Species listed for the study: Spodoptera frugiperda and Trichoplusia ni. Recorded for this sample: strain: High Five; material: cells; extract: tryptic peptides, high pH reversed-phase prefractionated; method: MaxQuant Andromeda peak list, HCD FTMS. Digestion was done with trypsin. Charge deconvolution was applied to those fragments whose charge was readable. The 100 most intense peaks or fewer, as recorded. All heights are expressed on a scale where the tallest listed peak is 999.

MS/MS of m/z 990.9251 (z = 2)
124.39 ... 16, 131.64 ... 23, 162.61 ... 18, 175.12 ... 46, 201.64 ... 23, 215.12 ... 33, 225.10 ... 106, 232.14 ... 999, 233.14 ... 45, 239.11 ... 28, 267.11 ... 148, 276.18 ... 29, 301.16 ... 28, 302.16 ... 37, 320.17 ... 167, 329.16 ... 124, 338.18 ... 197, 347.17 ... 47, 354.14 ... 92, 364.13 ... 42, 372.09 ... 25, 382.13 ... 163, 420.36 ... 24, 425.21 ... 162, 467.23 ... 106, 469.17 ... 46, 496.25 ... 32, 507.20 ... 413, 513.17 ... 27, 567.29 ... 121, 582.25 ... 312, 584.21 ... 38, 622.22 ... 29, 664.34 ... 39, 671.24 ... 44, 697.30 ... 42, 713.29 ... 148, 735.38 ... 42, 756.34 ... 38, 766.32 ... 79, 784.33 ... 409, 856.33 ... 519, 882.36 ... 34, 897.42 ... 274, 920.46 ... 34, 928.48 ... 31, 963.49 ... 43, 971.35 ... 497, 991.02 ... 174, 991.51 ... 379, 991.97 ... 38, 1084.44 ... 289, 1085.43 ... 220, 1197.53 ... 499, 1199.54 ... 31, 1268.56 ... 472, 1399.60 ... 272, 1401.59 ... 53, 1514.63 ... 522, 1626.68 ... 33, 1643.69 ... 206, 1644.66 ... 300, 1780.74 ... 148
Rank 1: LSHEDMALIDSFDC(cam)N(deam)GR [99%]
Mods: carbamidomethylation on C14 and deamidation on N15
Calculated monoisotopic mass: 1979.8353 Da
Cleavages seen: 14 of 16
Species: Trichoplusia ni
Annotated peaks: 232.14 -> y2; 1514.63 -> y13; 856.33 -> y7; 1197.53 -> y10; 971.35 -> y8; 1268.56 -> y11; 507.20 -> y4; 784.33 -> b7; 582.25 -> b5; 1084.44 -> y9; 897.42 -> b8; 1399.60 -> y12; 1643.69 -> y14; 338.18 -> b3; 320.17 -> b3-H2O; 382.13 -> internal-HED; 1780.74 -> y15; 713.29 -> b6; 267.11 -> internal-HE; 329.16 -> y3-H2O; 467.23 -> b4; 225.10 -> internal-SH; 354.14 -> internal-SHE; 766.32 -> b7-H2O; 347.17 -> y3; 469.17 -> internal-SHED; 175.12 -> y1; 233.14 -> y2 isotope; 364.13 -> internal-HED-H2O; 756.34 -> a7; 882.36 -> y15-NH3++; 215.12 -> y2-NH3; 622.22 -> y5; 239.11 -> internal-HE-CO; 513.17 -> internal-HEDM